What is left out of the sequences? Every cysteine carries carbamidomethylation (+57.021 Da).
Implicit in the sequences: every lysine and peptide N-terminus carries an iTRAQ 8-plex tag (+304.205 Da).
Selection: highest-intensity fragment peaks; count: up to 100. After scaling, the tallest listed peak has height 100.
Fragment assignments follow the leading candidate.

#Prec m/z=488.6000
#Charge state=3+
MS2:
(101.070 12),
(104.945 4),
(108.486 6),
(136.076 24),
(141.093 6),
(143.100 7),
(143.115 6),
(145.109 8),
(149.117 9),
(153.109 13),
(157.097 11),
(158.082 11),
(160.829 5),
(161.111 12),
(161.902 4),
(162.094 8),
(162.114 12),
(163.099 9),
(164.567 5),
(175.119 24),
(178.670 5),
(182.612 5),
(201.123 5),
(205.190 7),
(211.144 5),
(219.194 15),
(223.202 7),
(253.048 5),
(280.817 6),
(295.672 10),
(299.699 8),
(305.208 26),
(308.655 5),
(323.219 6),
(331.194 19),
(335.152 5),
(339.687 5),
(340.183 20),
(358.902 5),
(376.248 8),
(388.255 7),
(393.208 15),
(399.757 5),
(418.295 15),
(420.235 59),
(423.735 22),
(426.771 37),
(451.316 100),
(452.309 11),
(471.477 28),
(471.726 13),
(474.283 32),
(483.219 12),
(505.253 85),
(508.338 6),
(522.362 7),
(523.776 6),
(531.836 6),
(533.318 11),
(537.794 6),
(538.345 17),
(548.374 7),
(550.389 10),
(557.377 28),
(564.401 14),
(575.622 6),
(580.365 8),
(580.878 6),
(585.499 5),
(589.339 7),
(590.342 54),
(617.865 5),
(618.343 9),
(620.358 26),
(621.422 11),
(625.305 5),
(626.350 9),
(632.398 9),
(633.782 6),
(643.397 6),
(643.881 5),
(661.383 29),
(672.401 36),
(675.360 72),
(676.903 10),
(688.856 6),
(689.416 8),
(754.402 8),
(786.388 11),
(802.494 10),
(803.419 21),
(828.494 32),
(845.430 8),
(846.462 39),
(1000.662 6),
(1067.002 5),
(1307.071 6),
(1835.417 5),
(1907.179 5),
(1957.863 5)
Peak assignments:
505.253: y4
675.360: y6
420.235: b1
590.342: b3
846.462: b6
661.383: b4
175.119: y1
803.419: y7
101.070: Imm-Q
786.388: y7-NH3
533.318: b2
618.343: y5
335.152: y2
Proposed sequence: DLGAQGIGLCR (prob. 99%)
Modifications: only the fixed ones; Formula: C54[13C]7H106N19[15N]O19S; Backbone bonds with an ion: 9 of 10; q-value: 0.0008; Order not shown by the fragments: G8-L9

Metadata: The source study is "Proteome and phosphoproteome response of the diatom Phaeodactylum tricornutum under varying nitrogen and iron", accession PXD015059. Taxonomy: Phaeodactylum tricornutum. Recorded for this sample: material: cells. Protein digestion was performed with trypsin. The measurements were made on LTQ Orbitrap Velos.